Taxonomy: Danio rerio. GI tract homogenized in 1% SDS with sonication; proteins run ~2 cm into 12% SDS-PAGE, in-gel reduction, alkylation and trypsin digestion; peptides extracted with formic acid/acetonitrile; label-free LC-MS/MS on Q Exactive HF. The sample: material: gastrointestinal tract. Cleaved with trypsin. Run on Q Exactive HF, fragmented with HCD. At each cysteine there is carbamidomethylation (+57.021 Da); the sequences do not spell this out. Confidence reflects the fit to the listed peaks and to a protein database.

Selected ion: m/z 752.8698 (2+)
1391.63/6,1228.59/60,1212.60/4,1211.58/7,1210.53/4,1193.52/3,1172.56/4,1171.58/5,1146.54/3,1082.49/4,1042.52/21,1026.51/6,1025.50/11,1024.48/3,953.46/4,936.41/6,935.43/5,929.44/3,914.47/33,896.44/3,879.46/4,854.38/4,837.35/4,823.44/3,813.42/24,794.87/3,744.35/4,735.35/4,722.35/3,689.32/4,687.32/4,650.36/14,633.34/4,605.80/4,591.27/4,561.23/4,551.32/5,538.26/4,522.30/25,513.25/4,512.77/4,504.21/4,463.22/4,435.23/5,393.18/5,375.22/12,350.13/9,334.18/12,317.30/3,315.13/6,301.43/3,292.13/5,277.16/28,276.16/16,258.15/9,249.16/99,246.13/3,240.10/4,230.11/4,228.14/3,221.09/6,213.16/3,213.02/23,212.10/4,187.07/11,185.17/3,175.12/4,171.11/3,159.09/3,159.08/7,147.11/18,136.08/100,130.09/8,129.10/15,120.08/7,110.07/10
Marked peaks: 147.11 [y1] | 276.16 [y2] | 375.22 [y3] | 522.30 [y4] | 650.36 [y5] | 813.42 [y6] | 914.47 [y7] | 1042.52 [y8] | 1228.59 [y10] | 277.16 [b2] | 334.18 [b3] | 463.22 [b4] | 591.27 [b5] | 129.10 [y1-H2O] | 130.09 [y1-NH3] | 258.15 [y2-H2O] | 1025.50 [y8-NH3] | 512.77 [y8-H2O++] | 513.25 [y8-NH3++] | 605.80 [y10-H2O++] | 687.32 [y11-H2O++] | 1211.58 [b10-H2O] | 249.16 [a2] | 435.23 [a4] | 744.35 [precursor-NH3++] | 159.08 [int(GE-CO)] | 187.07 [int(GE)] | 212.10 [int(QT-H2O)] | 221.09 [int(YG)] | 230.11 [int(QT)] | 292.13 [int(YQ)] | 315.13 [int(GEQ)] | 350.13 [int(YGE)] | 393.18 [int(QTY)] | 538.26 [int(YQFV)] | 120.08 [imm F] | 136.08 [imm Y]
ID: LYGEQTYQFVEK
Certainty: 99%
Formula: C70H101N15O22
Explained intensity: 77%
Bonds covered: 10 of 11
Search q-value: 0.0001
Protein: Serpin B6 (serpinb14, E7EXC4)
Taxon: Danio rerio
Observed mass: 1503.725 Da